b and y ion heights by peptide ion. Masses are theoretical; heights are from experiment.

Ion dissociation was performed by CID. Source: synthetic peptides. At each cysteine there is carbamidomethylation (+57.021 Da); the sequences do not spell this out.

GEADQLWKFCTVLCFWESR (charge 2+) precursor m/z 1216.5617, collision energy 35
373.1354  50 (b4)
391.1936  30 (y3)
501.1940  20 (b5)
577.2729  100 (y4)
599.2897  10 (y9 2+)
614.2780  130 (b6)
668.8032  30 (b11 2+)
679.3050  40 (y10 2+)
718.3373  20 (b12 2+)
724.3413  240 (y5)
752.8392  40 (y11 2+)
800.3574  170 (b7)
816.8867  50 (y12 2+)
854.8947  30 (b14 2+)
884.3719  400 (y6)
909.9263  70 (y13 2+)
928.4523  100 (b8)
966.4684  130 (y14 2+)
997.4560  579 (y7)
1021.4686  460 (b16 2+)
1030.4977  410 (y15 2+)
1075.5208  250 (b9)
1085.9899  230 (b17 2+)
1088.0111  100 (y16 2+)
1096.5244  220 (y8)
1123.5297  579 (y17 2+)
1129.5059  50 (b18 2+)
1188.0510  60 (y18 2+)
1197.5721  360 (y9)
1235.5514  90 (b10)
1336.5990  70 (b11)
1357.6028  749 (y10)
1435.6675  120 (b12)
1504.6711  999 (y11)
1548.7516  130 (b13)
1632.7661  549 (y12)
1708.7822  60 (b14)
1818.8455  320 (y13)
1855.8506  70 (b15)
1931.9296  30 (y14)

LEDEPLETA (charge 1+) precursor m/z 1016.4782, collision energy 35
487.2035  30 (b4)
530.2820  679 (y5)
584.2562  100 (b5)
659.3246  50 (y6)
697.3403  240 (b6)
774.3516  60 (y7)
826.3829  999 (b7)
927.4305  889 (b8)

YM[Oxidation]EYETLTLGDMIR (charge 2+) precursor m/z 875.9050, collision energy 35
288.2030  20 (y2)
311.1060  120 (b2)
419.2435  180 (y3)
440.1486  130 (b3)
534.2704  180 (y4)
574.8026  60 (y10 2+)
591.2919  999 (y5)
603.2119  130 (b4)
656.3343  20 (y11 2+)
704.3760  539 (y6)
732.2545  200 (b5)
794.3733  50 (y13 2+)
805.4236  999 (y7)
833.3022  150 (b6)
918.5077  400 (y8)
946.3863  310 (b7)
1019.5554  549 (y9)
1047.4340  120 (b8)
1148.5980  360 (y10)
1160.5179  190 (b9)
1217.5394  50 (b10)
1311.6613  240 (y11)
1332.5664  50 (b11)
1440.7039  360 (y12)
1463.6069  30 (b12)
1576.6909  40 (b13)

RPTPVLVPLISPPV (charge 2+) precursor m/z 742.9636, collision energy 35
215.1390  80 (y2)
254.1611  10 (b2)
312.1918  659 (y3)
382.2449  10 (b7 2+)
399.2238  250 (y4)
512.3079  20 (y5)
543.8553  40 (b10 2+)
551.3300  30 (b5)
587.3713  90 (b11 2+)
625.3920  150 (y6)
635.8977  150 (b12 2+)
664.4141  120 (b6)
684.4241  210 (b13 2+)
722.4447  559 (y7)
763.4825  669 (b7)
821.5131  70 (y8)
860.5353  230 (b8)
934.5972  20 (y9)
973.6193  50 (b9)
1033.6656  20 (y10)
1086.7034  609 (b10)
1130.7184  10 (y11)
1173.7354  999 (b11)
1270.7882  70 (b12)

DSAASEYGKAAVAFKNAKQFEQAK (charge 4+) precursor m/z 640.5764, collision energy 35
203.0663  10 (b2)
274.1034  20 (b3)
345.1405  10 (b4)
470.5894  20 (y12 3+)
490.7196  10 (b10 2+)
503.6122  20 (y13 3+)
526.2382  20 (b11 2+)
532.2802  20 (y9 2+)
550.9703  10 (y15 3+)
596.3276  20 (y10 2+)
612.6757  60 (y17 3+)
622.3195  40 (y5)
667.0302  70 (y18 3+)
669.8619  60 (y11 2+)
705.3804  130 (y12 2+)
710.0444  30 (y19 3+)
739.0551  689 (y20 3+)
750.3781  30 (y6)
754.9146  50 (y13 2+)
762.7341  869 (y21 3+)
781.2999  20 (b8)
786.4131  999 (y22 3+)
790.4332  40 (y14 2+)
805.0643  20 (b23 3+)
805.8941  10 (b16 2+)
815.4238  30 (y23 3+)
825.9517  40 (y15 2+)
905.4601  50 (b18 2+)
918.5099  10 (y17 2+)
980.4319  10 (b10)
1000.0416  10 (y18 2+)
1051.4691  20 (b11)

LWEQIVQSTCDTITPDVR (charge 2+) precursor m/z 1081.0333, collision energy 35
389.2143  30 (y3)
429.2133  20 (b3)
486.2671  799 (y4)
538.7557  10 (y9 2+)
557.2719  30 (b4)
587.3148  999 (y5)
589.2795  20 (y10 2+)
632.7955  20 (y11 2+)
670.3559  140 (b5)
696.8248  40 (y12 2+)
700.3988  180 (y6)
746.3590  20 (y13 2+)
769.4243  220 (b6)
801.4465  170 (y7)
802.9011  80 (y14 2+)
866.9304  40 (y15 2+)
897.4828  220 (b7)
916.4734  170 (y8)
931.4517  110 (y16 2+)
984.5149  100 (b8)
1024.4913  90 (y17 2+)
1085.5626  20 (b9)
1177.5518  240 (y10)
1245.5933  30 (b10)
1264.5837  400 (y11)
1360.6201  90 (b11)
1392.6423  260 (y12)
1461.6678  160 (b12)
1491.7108  290 (y13)
1574.7520  559 (b13)
1604.7948  80 (y14)
1675.7996  659 (b14)
1732.8534  30 (y15)
1887.8793  30 (b16)
1986.9478  50 (b17)

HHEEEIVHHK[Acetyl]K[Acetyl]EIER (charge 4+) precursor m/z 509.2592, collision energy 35
175.1190  60 (y1)
202.5875  30 (b3 2+)
209.1264  10 (y3 2+)
259.1172  20 (b6 3+)
267.1088  60 (b4 2+)
275.1251  190 (b2)
304.1616  70 (y2)
331.6301  140 (b5 2+)
341.8576  20 (y7 3+)
358.7005  30 (y5 2+)
383.5126  20 (b9 3+)
387.5439  50 (y8 3+)
388.1721  130 (b6 2+)
404.1677  40 (b3)
417.2456  170 (y3)
420.5667  200 (y9 3+)
437.7063  50 (b7 2+)
440.2144  40 (b10 3+)
443.7533  639 (y6 2+)
458.2614  270 (y10 3+)
496.9163  290 (b11 3+)
501.2756  420 (y11 3+)
512.2827  80 (y7 2+)
533.2103  90 (b4)
539.9305  220 (b12 3+)
544.2898  60 (y12 3+)
546.2882  230 (y4)
574.7653  340 (b9 2+)
577.6251  60 (b13 3+)
580.8122  400 (y8 2+)
587.3040  160 (y13 3+)
620.6393  80 (b14 3+)
630.3464  589 (y9 2+)
632.9903  999 (y14 3+)
659.8180  60 (b10 2+)
662.2529  320 (b5)
686.8884  250 (y10 2+)
716.3937  160 (y5)
744.8707  30 (b11 2+)
751.4097  120 (y11 2+)
775.3369  270 (b6)
809.3920  60 (b12 2+)
815.9310  40 (y12 2+)
874.4053  80 (b7)
880.4523  40 (y13 2+)
886.4993  80 (y6)
1011.4643  70 (b8)
1023.5582  50 (y7)

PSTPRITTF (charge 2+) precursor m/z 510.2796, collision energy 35
166.0863  376 (y1)
185.0921  176 (b2)
267.1339  306 (y2)
286.1397  106 (b3)
326.6925  59 (b6 2+)
368.1816  106 (y3)
377.2163  82 (b7 2+)
418.2372  270 (y7 2+)
427.7402  364 (b8 2+)
461.7533  47 (y8 2+)
481.2657  35 (y4)
539.2936  35 (b5)
637.3668  59 (y5)
652.3777  482 (b6)
734.4196  999 (y6)
753.4254  247 (b7)
835.4672  635 (y7)
854.4730  376 (b8)
922.4993  329 (y8)